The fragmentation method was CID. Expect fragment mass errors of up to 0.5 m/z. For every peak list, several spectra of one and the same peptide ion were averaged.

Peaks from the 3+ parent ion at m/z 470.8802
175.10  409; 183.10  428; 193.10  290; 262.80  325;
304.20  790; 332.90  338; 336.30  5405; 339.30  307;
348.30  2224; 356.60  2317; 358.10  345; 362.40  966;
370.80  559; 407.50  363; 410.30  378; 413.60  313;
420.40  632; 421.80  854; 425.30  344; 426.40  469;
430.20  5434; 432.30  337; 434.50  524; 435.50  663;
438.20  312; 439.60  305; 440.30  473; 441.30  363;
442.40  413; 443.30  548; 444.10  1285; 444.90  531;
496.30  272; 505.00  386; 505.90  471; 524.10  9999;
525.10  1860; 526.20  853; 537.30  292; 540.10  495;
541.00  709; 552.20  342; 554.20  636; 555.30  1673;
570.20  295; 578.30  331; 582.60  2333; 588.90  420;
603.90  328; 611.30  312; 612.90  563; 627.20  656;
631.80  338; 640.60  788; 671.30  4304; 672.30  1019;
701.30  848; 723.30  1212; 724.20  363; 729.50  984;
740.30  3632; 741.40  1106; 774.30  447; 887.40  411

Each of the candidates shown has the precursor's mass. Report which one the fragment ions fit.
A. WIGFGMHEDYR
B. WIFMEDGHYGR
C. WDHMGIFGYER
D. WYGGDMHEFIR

C, that is, WDHMGIFGYER.

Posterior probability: 99%
Interpreted peaks:
175.10 → y1
304.20 → y2
524.10 → y4
671.30 → y5
336.30 → y5(2+)
555.30 → y9(2+)
612.90 → y10(2+)
570.20 → b4
627.20 → b5
740.30 → b6
887.40 → b7
444.10 → b7(2+)
554.20 → b9(2+)
552.20 → b4-H2O
525.10 → y4 13C
672.30 → y5 13C
741.40 → b6 13C